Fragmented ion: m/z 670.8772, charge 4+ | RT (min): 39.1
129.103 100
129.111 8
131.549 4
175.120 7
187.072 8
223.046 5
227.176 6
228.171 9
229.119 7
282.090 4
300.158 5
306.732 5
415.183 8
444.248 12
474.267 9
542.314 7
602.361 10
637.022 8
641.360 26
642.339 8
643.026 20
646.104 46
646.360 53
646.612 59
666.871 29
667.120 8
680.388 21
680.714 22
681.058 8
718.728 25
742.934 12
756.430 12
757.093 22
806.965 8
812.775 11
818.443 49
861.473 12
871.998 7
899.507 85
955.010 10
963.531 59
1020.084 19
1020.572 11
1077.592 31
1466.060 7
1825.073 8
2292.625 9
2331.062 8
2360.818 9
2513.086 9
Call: VKGEIDIQGQQSLRLENGIKAVER - 99%
Monoisotopic mass: 2679.4668 Da
Mass error: +4.8 ppm
Share of listed intensity explained: 41%
Bonds covered: 12 of 23
Observed mass: 2679.480 Da
Order taken from the database: V1-K2, G3-E4, G9-Q10, S12-N17, G18-I19, A21-E23
Fragment annotation: {"y16++": 899.507, "y17++": 963.531, "y22+++": 818.443, "y19++": 1077.592, "y19+++": 718.728, "y18+++": 680.388, "y18++": 1020.084, "y20+++": 756.430, "y13++": 742.934, "b17++": 955.010, "y5+": 602.361, "b2+": 228.171, "y4+": 474.267, "y14++": 806.965, "b6+": 642.339, "int GEID": 415.183, "y1+": 175.120, "int GEI": 300.158}

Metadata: Species of origin: Homo sapiens. Proteins were subjected to digestion with trypsin. These are HCD spectra.